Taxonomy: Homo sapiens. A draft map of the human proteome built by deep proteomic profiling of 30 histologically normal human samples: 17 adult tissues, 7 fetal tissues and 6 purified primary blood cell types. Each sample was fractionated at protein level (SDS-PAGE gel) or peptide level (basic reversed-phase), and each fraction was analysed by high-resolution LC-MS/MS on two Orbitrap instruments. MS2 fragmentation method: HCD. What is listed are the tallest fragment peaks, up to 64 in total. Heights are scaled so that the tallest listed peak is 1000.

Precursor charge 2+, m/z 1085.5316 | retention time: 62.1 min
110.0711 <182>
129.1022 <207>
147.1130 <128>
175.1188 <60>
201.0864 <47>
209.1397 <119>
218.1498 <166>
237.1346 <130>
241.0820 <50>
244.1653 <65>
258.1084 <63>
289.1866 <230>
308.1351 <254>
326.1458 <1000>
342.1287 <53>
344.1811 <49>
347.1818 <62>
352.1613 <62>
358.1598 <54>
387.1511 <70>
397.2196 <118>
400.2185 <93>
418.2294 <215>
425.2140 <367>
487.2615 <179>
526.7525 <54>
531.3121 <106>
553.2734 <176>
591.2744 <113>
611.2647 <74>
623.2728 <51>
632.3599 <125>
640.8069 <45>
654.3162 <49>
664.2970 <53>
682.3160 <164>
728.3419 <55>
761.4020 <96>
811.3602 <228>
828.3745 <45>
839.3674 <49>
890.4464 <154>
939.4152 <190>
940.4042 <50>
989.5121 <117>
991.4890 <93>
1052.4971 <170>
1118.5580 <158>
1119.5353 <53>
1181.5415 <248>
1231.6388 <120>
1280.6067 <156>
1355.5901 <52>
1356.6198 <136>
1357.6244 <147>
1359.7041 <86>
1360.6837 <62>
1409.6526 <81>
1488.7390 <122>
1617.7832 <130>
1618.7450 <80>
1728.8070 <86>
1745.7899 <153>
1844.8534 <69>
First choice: TSHVQEEQIEVEETIEAAK
Reliability: high, 99%
Elemental formula: C91H148N24O37
Precursor neutral mass: 2169.049 Da
Ions assigned: 110.0711 [H immonium], 129.1022 [y1-H2O], 147.1130 [y1], 201.0864 [EA internal], 209.1397 [HV-CO internal], 218.1498 [y2], 237.1346 [HV internal], 258.1084 [QE internal], 289.1866 [y3], 308.1351 [b3-H2O], 326.1458 [b3], 344.1811 [ETI internal], 358.1598 [EVE internal], 387.1511 [QEE internal], 397.2196 [a4], 400.2185 [y4-H2O], 418.2294 [y4], 425.2140 [b4], 526.7525 [b9++], 531.3121 [y5], 553.2734 [b5], 591.2744 [b10++], 632.3599 [y6], 640.8069 [b11++], 654.3162 [a6], 682.3160 [b6], 761.4020 [y7], 811.3602 [b7], 890.4464 [y8], 939.4152 [b8], 989.5121 [y9], 991.4890 [y17++], 1052.4971 [b9], 1118.5580 [y10], 1181.5415 [b10], 1231.6388 [y11], 1280.6067 [b11], 1359.7041 [y12], 1409.6526 [b12], 1488.7390 [y13], 1617.7832 [y14], 1728.8070 [y15-NH3]